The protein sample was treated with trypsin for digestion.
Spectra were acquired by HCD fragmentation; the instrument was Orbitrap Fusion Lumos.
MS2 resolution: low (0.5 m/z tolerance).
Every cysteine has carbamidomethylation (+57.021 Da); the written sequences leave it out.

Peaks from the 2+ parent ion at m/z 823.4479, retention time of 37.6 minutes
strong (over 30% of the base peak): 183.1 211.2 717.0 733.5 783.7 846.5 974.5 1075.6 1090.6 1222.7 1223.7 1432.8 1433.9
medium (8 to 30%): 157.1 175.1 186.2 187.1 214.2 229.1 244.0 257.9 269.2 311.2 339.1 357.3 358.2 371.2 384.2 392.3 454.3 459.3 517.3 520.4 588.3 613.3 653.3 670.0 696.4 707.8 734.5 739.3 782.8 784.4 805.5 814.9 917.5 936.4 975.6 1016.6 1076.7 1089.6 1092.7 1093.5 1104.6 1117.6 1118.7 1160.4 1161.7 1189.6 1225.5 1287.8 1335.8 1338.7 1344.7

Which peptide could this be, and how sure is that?
#1 NVPIFTGALGSTEIAR: 99%

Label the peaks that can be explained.
157.1 → y1-H2O+
175.1 → y1+
186.2 → a2+
214.2 → b2+
229.1 → y2-NH3+
311.2 → b3+
459.3 → y9++
717.0 → y14++
733.5 → y7+
734.5 → y7+ isotope
846.5 → y8+
917.5 → y9+
974.5 → y10+
975.6 → y10+ isotope
1075.6 → y11+
1076.7 → y11+ isotope
1222.7 → y12+
1223.7 → y12+ isotope
1287.8 → b13+
1335.8 → y13+
1432.8 → y14+
1433.9 → y14+ isotope

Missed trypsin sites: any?
Count: 0.

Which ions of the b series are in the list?
b2, b3 and b13.